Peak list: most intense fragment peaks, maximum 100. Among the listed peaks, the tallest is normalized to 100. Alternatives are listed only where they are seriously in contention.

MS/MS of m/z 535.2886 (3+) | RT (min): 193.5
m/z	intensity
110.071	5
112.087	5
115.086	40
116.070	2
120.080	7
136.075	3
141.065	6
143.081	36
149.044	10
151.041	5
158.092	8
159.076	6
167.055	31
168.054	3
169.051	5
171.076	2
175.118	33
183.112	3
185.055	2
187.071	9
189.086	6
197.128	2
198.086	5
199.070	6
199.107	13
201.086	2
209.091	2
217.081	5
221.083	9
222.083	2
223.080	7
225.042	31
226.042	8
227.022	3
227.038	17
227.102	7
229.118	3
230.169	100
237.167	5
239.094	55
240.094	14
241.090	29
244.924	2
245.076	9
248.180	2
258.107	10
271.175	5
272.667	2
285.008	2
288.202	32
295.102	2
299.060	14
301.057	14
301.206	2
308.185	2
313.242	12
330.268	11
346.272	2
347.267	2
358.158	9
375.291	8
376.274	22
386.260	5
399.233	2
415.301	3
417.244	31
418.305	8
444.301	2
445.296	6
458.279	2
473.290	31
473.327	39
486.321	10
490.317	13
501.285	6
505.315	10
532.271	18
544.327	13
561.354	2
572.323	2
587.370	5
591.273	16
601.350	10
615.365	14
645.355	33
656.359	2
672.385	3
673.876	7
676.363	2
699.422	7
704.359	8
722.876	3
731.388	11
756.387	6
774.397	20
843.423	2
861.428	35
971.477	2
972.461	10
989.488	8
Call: AADK(tmt)QSELDELR
Conf.: secure
PTMs: a TMT 6/10/11-plex tag on K4
Formula: C64[13C]4H115N18[15N]O25
Mass error: +1.5 ppm
Bonds covered: 10 of 11
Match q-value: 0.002
Residues the ladder does not order: none
Annotated peaks:
ion	m/z
tag ion	230.169
a2	115.086
b2	143.081
y7	861.428
y1	175.118
y5	645.355
y2	288.202
y3	417.244
y6	774.397
y4	532.271
b4	615.365
b3-H2O	240.094
int(ADK(tmt))	544.327
y10^2	731.388
b3	258.107
y8-NH3	972.461
int(DK(tmt)Q)	601.350
int(ELD)	358.158
y1-NH3	158.092
y8	989.488
y9^2	673.876
y6-H2O	756.387
a4	587.370
y2-NH3	271.175
Imm-R-NH3	112.087
int(ADK(tmt)Q)	672.385
y10-NH3^2	722.876
y3-H2O	399.233
y8-H2O	971.477
b4^2	308.185
y7-H2O	843.423

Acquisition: The analysed material came from Chlamydomonas reinhardtii. Conditions of this sample: method: TMT 6-plex, Q Exactive Plus. The enzyme used for digestion was trypsin. The fragmentation method was HCD.